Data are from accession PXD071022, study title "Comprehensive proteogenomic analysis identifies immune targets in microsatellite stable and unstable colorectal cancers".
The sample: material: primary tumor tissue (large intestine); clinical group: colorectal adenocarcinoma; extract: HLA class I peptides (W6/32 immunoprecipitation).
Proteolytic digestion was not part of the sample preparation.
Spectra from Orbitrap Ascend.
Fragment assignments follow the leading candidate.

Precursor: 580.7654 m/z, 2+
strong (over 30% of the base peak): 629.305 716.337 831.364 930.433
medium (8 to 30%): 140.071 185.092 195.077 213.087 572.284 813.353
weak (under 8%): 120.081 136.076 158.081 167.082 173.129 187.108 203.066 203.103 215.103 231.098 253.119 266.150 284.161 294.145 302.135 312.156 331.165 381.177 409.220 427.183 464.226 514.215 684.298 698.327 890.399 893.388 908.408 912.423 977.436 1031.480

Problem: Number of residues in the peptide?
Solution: The peptide is 10 residues long.

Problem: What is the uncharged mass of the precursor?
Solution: The value is 1159.516 Da, the product of (m/z − 1.00728) and 2.

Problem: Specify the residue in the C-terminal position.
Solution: It is phenylalanine (F).

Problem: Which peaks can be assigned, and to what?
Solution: 831.36 [y7], 716.34 [y6], 930.43 [y8], 629.31 [y5], 813.35 [y7-H2O], 213.09 [b2-H2O], 572.28 [y4], 409.22 [y3], 203.10 [a2], 912.42 [y8-H2O], 312.16 [b3-H2O], 215.10 [int(VD)], 231.10 [b2], 427.18 [b4-H2O], 890.40 [b8-H2O], 1031.48 [y9], 253.12 [y2], 514.22 [b5-H2O], 698.33 [y6-H2O], 203.07 [int(DS)], 977.44 [b9-H2O], 120.08 [Imm-F], 464.23 [int(SGYR)], 136.08 [Imm-Y], 302.14 [int(VDS)], 908.41 [b8], 187.11 [int(VD-CO)]

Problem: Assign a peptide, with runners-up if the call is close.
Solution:
* ETVDSGYRSF (prob. 99%)

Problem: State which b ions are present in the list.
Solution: b2 and b8.

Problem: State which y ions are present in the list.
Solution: y2, y3, y4, y5, y6, y7, y8 and y9.

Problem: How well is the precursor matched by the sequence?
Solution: With a calculated m/z of 580.7646, the error comes to +1.4 ppm.

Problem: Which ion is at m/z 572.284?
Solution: For m/z 572.284, the assignment is y4: the last 4 residues (YRSF), charge 1+.